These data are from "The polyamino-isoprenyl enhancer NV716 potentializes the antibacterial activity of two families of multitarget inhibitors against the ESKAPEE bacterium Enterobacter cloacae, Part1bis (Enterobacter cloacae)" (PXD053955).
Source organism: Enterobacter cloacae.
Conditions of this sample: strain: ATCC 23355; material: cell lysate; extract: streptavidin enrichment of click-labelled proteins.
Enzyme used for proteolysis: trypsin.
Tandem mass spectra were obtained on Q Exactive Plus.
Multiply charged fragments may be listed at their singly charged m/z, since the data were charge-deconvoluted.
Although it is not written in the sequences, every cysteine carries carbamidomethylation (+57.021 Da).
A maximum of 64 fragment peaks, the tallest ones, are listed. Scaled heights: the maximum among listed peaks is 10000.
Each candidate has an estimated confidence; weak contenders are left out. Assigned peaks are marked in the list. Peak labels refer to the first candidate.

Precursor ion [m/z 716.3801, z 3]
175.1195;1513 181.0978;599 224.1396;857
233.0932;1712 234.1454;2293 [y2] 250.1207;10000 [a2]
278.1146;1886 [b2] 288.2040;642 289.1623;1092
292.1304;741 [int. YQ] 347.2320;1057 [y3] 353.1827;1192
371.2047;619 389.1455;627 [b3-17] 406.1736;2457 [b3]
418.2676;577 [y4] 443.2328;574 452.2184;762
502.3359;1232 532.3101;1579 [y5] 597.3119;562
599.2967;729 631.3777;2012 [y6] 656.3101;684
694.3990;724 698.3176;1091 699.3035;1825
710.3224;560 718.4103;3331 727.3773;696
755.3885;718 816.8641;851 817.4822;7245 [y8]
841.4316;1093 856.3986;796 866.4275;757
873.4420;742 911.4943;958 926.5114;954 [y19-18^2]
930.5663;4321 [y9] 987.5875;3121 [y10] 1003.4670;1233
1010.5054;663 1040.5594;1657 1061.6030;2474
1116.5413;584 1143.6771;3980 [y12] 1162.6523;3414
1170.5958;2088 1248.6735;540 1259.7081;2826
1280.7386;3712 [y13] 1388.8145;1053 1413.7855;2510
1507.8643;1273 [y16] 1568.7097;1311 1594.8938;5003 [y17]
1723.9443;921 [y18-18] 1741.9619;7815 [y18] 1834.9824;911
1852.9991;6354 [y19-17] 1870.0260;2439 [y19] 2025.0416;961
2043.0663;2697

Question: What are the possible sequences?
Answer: {"NYQFSGGLHGVGISVVNALSK": "99%"}

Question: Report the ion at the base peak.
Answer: m/z 250.1207 is assigned as a2, that is, the first 2 residues (NY), charge 1+, minus CO.

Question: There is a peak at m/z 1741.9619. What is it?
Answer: That's y18 at m/z 1741.9619, in other words the last 18 residues (FSGGLHGVGISVVNALSK), charge 1+.

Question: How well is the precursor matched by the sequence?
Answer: The computed m/z is 716.3796; the error is therefore +0.6 ppm.

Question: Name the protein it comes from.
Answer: DNA topoisomerase 4 subunit B (parE, A0A4Q2E6A5), residues 104 to 124; the same sequence is also encoded elsewhere (other genes: 1).